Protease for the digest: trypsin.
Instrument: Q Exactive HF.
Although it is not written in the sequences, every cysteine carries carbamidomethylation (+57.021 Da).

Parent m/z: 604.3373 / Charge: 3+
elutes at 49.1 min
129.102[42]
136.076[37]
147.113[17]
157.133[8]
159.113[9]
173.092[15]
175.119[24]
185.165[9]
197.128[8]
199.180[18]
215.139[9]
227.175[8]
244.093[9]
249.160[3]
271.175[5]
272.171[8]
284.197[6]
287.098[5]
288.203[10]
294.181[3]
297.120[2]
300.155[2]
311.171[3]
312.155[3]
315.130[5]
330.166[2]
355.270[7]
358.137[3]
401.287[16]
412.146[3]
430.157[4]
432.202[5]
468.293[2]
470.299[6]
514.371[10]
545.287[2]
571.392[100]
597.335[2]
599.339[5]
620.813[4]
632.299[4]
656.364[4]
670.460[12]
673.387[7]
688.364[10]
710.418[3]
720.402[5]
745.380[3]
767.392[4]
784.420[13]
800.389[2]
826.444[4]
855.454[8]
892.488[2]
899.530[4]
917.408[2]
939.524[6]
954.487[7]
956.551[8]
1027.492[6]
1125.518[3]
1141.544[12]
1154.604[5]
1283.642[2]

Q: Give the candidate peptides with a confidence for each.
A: KILDEGQAGDNVGLLLR 0.99

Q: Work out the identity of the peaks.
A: 175.119 [y1 +R], 288.203 [y2 +L], 401.287 [y3 +L], 514.371 [y4 +L], 571.392 [y5 +G], 670.460 [y6 +V], 899.530 [y8 +DN], 956.551 [y9 +G], 355.270 [b3 +KIL], 470.299 [b4 +D], 599.339 [b5 +E], 656.364 [b6 +G], 784.420 [b7 +Q], 855.454 [b8 +A], 1141.544 [b11 +GDN], 620.813 [b12(2+) +V], 271.175 [y2-NH3], 939.524 [y9-NH3], 767.392 [b7-NH3], 199.180 [internal-IL-CO], 227.175 [internal-IL], 244.093 [internal-AGD], 284.197 [internal-GLL], 287.098 [internal-GDN], 297.120 [internal-EGQ-H2O], 315.130 [internal-EGQ], 358.137 [internal-AGDN], 430.157 [internal-DEGQ]

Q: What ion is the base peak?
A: What appears at m/z 571.392 is y5, namely the last 5 residues (GLLLR), charge 1+.